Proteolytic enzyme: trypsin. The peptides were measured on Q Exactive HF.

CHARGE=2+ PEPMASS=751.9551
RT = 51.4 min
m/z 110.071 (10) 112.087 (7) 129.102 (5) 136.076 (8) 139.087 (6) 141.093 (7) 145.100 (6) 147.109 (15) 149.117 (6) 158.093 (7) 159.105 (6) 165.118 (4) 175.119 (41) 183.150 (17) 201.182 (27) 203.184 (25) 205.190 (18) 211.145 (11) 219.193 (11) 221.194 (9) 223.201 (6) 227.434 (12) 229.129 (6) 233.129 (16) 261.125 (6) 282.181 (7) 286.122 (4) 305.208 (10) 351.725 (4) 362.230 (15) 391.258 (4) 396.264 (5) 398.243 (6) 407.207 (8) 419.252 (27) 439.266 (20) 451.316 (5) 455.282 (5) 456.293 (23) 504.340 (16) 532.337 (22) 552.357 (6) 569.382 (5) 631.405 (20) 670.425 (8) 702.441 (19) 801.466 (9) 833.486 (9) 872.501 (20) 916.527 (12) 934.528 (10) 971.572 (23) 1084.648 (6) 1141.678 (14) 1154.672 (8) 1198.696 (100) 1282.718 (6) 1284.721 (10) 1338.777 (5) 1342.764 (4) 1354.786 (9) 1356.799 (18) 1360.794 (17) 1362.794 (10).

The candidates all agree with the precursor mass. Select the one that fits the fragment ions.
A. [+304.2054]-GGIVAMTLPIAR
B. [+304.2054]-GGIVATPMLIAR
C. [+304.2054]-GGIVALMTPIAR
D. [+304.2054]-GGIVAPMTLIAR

Best fit: A

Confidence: 99%
What each peak is: y1 = 175.119; b2 = 419.252; y4 = 456.293; y9 = 971.572; b3 = 532.337; b4 = 631.405; y4-NH3 = 439.266; y8 = 872.501; b5 = 702.441; internal LP-CO = 183.150; a3 = 504.340; b1 = 362.230; y11 = 1141.678; b7-H2O = 916.527; internal LP = 211.145; b7 = 934.528; b6 = 833.486; y7 = 801.466; y6 = 670.425; internal PIA = 282.181; immonium R-NH3 = 112.087; y1-NH3 = 158.093; y2-NH3 = 229.129; y10 = 1084.648; y5-NH3 = 552.357; y5 = 569.382; a2 = 391.258